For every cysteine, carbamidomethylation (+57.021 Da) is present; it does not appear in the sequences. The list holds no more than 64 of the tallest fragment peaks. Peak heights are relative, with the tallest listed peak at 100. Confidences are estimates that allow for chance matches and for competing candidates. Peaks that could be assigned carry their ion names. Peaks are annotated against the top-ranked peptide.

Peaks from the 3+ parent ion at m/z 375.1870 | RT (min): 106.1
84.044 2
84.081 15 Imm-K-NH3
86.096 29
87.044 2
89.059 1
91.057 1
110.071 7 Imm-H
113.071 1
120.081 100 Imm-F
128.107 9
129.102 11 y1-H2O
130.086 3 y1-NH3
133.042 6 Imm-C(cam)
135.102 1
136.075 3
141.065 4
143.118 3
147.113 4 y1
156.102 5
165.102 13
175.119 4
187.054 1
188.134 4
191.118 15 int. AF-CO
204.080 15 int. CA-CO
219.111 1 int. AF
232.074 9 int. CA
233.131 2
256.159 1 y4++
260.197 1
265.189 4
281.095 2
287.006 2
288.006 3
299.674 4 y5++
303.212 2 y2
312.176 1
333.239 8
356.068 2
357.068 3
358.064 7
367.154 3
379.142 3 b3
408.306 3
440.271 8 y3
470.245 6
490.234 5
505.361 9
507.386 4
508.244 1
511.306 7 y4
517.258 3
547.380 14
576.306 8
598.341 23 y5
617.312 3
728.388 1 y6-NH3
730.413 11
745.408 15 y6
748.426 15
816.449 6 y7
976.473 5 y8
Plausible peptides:
- FCAFSAHRK - very high
Explained intensity: 56% | Cleavages seen: 8 of 8 | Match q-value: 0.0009 | Precursor neutral mass: 1122.539 Da | Order not fixed by the main ion series: none

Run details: Bacterial cell lysates digested with trypsin, with phosphopeptide analysis; LC-MS/MS on Q Exactive and TripleTOF 5600 instruments. Recorded for this sample: organism: Helicobacter pylori. Digestion protease: trypsin.